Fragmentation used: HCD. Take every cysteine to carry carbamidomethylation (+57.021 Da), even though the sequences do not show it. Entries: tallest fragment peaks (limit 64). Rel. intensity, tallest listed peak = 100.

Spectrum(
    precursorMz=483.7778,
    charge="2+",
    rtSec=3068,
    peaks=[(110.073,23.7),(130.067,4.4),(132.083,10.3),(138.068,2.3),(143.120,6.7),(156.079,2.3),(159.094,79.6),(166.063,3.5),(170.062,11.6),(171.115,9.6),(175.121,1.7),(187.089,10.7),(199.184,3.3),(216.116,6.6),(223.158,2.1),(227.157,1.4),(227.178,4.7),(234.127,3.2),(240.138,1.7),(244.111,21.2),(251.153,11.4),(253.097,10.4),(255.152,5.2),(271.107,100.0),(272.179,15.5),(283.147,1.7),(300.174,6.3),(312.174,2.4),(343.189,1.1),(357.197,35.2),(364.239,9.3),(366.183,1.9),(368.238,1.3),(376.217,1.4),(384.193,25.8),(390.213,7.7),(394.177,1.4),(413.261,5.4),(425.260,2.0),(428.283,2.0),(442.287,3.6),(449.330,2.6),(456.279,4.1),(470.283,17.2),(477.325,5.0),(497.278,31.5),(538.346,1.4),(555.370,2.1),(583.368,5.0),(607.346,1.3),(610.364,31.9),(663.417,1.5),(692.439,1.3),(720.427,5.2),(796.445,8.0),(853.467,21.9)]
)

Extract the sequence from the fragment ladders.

The 2+ precursor at m/z 483.7778 corresponds to a neutral mass of 965.541 Da.

For the y series, read from the C-terminus and start from water plus a proton (19.018):
y2 271.107: +252.089 = a gap (could be D + H, in either order)
y3 384.193: +113.086 = L/I
y4 497.278: +113.085 = L/I
y5 610.364: +113.086 = L/I
y6 796.445: +186.081 = W
y7 853.467: +57.022 = G
Last y -> MH+ (whole peptide): 113.08 = L/I

b series, read from the N-terminus, beginning at a proton (1.007):
b2 171.115: +170.108 = a gap (could be A + V, or G + L/I, in either order)
b3 357.197: +186.082 = W
b4 470.283: +113.086 = L/I
b5 583.368: +113.085 = L/I
Beyond the last b ion, up to the whole peptide (MH+, less water): 365.17 = a stretch that the mass alone does not identify

That gives LGWLLL[252.089]; these steps do not settle the rest. Each L may be isoleucine.

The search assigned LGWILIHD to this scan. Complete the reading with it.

- HD: calculated 252.086, observed 252.089
Whole peptide: calculated 965.533 Da, measured 965.541.

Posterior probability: 99%
Marked peaks: imm. H = 110.073, a2 = 143.120, imm. W = 159.094, b2 = 171.115, int(IL-CO) = 199.184, int(GW-CO) = 216.116, int(IH-CO) = 223.158, int(IL) = 227.178, y4-H2O++ = 240.138, int(GW) = 244.111, int(IH) = 251.153, y2-H2O = 253.097, y2 = 271.107, int(WI-CO) = 272.179, int(WI) = 300.174, b3 = 357.197, int(LIH) = 364.239, y3-H2O = 366.183, y3 = 384.193, int(WIL) = 413.261, a4 = 442.287, b4 = 470.283, int(ILIH) = 477.325, y4 = 497.278, a5 = 555.370, b5 = 583.368, y5 = 610.364, y6 = 796.445, y7 = 853.467